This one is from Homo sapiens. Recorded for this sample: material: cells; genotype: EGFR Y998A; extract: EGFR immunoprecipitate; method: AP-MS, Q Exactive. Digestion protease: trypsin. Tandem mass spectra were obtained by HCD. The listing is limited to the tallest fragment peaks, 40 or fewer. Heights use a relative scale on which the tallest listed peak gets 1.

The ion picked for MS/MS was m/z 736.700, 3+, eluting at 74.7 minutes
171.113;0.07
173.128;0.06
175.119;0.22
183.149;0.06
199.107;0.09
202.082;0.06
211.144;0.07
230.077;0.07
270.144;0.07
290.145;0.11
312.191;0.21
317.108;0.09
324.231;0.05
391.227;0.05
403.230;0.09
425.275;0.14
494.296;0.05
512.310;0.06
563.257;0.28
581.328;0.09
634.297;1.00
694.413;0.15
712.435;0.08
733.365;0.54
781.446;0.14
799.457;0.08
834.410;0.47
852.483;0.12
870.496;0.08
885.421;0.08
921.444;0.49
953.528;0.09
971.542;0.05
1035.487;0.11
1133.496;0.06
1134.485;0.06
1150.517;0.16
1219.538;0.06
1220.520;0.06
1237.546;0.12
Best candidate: TPLLSSLSATSN(deam)NSTVAC(cam)IDR (high, 85%); or TPLLSSLSATSNN(deam)STVAC(cam)IDR (very low, 10%)
Chemical formula: C90H154N26O36S
Bonds covered: 17 of 20
Source protein: Epidermal growth factor receptor (EGFR, P00533)
Position in protein: 1032-1052
Taxon: Homo sapiens
Observed mass: 2207.078 Da
Identified fragments for the leading candidate:
- 175.119: y1
- 290.145: y2
- 403.230: y3
- 563.257: y4
- 634.297: y5
- 733.365: y6
- 834.410: y7
- 921.444: y8
- 1035.487: y9
- 1150.517: y10
- 1237.546: y11
- 199.107: b2
- 312.191: b3
- 425.275: b4
- 512.310: b5
- 799.457: b8
- 870.496: b9
- 971.542: b10
- 1133.496: y10-NH3
- 1219.538: y11-H2O
- 1220.520: y11-NH3
- 494.296: b5-H2O
- 581.328: b6-H2O
- 694.413: b7-H2O
- 781.446: b8-H2O
- 852.483: b9-H2O
- 953.528: b10-H2O
- 171.113: a2
- 183.149: internal-PL-CO
- 202.082: internal-NS
- 211.144: internal-PL
- 230.077: internal-N(deam)N
- 317.108: internal-SN(deam)N